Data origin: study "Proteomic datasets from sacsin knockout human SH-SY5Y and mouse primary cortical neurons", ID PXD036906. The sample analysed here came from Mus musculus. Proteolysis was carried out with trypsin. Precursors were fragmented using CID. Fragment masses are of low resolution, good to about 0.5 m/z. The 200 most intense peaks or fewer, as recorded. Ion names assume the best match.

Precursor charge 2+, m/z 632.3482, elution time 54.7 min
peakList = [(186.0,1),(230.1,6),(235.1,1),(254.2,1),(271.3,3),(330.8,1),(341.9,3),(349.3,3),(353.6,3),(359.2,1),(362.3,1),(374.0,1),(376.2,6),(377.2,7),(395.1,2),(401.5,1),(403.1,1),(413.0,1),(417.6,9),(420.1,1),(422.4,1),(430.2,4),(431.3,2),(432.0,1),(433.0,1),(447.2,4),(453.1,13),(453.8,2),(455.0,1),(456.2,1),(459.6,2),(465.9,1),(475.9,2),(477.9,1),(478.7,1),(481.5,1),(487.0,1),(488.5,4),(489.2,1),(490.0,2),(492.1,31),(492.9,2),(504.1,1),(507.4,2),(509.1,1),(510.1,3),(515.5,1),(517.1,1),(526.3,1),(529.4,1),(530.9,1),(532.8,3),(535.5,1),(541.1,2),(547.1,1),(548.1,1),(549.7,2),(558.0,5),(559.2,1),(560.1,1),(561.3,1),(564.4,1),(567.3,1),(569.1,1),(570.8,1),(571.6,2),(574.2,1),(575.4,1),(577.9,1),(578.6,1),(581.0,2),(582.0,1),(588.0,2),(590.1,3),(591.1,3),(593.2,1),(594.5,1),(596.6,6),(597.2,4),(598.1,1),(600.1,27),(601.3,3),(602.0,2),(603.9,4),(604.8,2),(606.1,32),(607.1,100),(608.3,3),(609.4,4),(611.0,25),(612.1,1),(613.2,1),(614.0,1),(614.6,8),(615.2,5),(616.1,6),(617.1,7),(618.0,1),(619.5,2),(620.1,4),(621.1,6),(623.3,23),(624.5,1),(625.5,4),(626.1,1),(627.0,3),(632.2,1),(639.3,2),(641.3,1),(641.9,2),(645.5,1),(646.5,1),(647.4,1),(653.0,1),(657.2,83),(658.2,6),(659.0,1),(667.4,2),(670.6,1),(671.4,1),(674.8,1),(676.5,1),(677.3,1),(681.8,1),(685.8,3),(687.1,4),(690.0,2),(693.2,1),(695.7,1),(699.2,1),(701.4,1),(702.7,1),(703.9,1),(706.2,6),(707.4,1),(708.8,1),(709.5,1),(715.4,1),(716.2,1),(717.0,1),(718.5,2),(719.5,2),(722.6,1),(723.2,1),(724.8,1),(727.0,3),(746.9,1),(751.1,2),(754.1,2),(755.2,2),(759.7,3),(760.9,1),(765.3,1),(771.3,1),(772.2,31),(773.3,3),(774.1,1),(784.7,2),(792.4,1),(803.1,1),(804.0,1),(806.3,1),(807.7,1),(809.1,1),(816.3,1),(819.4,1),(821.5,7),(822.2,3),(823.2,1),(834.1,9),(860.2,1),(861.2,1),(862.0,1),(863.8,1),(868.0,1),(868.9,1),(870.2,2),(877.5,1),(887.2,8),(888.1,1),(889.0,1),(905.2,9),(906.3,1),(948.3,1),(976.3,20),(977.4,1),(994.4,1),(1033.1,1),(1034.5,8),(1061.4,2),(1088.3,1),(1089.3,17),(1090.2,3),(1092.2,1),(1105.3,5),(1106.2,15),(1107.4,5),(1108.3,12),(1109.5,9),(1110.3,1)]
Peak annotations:
  430.2 y4
  558.0 y5
  657.2 y6
  772.2 y7
  377.2 b1
  492.1 b2
  607.1 b3
  706.2 b4
  834.1 b5
  905.2 b6
  976.3 b7
  1089.3 b8
  755.2 y7-NH3
  887.2 y8 or b6-H2O
  623.3 p-H2O 2+
  608.3 b3 isotope
  658.2 y6 isotope
  707.4 b4 isotope
  773.3 y7 isotope
  906.3 b6 isotope
  977.4 b7 isotope
  1090.2 b8 isotope
ID: [TMT6plex]-FDDVQAAIR 99%
Mods: a TMT 6/10/11-plex tag on the N-terminus
Molecular formula: C53[13C]4H91N14[15N]O17
Error: -0.3 ppm
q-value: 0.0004
Observed mass: 1262.682 Da